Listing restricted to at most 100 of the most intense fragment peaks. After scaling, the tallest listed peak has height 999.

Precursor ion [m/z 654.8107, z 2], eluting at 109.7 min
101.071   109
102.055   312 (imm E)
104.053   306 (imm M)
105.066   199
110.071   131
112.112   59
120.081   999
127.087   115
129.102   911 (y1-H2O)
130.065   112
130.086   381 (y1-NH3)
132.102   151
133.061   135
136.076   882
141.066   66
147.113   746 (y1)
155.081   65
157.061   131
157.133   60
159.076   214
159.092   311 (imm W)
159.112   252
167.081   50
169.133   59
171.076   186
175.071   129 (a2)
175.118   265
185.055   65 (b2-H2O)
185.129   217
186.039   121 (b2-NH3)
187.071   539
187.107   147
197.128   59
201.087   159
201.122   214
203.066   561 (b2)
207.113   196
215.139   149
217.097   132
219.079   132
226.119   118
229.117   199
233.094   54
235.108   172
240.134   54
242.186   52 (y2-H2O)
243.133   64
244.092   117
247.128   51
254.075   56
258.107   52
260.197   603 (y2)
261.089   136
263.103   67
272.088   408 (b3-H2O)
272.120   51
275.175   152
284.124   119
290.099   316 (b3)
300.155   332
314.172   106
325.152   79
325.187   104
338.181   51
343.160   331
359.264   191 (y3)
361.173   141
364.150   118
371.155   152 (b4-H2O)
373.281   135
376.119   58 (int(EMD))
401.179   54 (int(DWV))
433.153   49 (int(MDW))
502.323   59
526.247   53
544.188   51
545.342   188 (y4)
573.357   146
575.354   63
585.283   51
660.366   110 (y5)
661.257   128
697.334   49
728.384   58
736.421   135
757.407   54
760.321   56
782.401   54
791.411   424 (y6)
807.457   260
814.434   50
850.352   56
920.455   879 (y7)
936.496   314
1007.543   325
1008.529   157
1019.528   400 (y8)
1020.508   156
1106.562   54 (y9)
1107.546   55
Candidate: SN(deam)SVEMDWVLK (prob. 99%)
Monoisotopic mass: 1307.6068 Da
Precursor mass error: +0.1 ppm
Intensity explained: 41%
Backbone bonds with an ion: 9 of 10
Species: Homo sapiens
Observed mass: 1307.607 Da

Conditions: Sample species: Homo sapiens. Recorded for this sample: strain: LoVo. The digest was prepared with trypsin. Dissociation method: HCD.